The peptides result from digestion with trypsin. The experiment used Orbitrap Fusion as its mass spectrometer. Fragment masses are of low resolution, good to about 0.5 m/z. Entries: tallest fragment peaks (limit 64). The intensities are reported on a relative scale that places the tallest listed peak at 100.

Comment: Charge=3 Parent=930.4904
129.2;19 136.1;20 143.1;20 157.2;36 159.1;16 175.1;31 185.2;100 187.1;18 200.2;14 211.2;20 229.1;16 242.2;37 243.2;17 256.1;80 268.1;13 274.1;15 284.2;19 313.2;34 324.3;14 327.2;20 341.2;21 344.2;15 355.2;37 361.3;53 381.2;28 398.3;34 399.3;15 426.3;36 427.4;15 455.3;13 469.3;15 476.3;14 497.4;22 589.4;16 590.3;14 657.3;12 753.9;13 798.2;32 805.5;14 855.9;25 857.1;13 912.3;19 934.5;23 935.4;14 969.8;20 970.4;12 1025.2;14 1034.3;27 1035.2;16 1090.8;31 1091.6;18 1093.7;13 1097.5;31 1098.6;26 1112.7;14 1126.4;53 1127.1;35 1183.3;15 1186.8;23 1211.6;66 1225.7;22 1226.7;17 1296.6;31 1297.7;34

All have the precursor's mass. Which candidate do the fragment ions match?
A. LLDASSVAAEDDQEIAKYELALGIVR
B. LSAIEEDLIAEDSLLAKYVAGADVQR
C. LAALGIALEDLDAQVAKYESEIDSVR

Final answer: C, LAALGIALEDLDAQVAKYESEIDSVR. A count of matched b and y ions gives 3 for A, 2 for B and 21 for C.

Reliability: near certain
Peaks accounted for: 136.1 = Y immonium, 157.2 = a2 or y1-H2O, 175.1 = y1, 185.2 = b2, 256.1 = b3, 274.1 = y2, 344.2 = y3-NH3, 361.3 = y3, 398.3 = a5, 426.3 = b5, 476.3 = y4, 589.4 = y5, 798.2 = y14++, 805.5 = y7, 855.9 = y15++, 912.3 = y16++, 934.5 = y8, 935.4 = y8 iso1, 969.8 = y17++, 1025.2 = y18-H2O++, 1034.3 = y18++, 1090.8 = y19++, 1097.5 = y9, 1098.6 = y9 iso1, 1126.4 = y20++, 1211.6 = y22++, 1225.7 = y10, 1226.7 = y10 iso1, 1296.6 = y11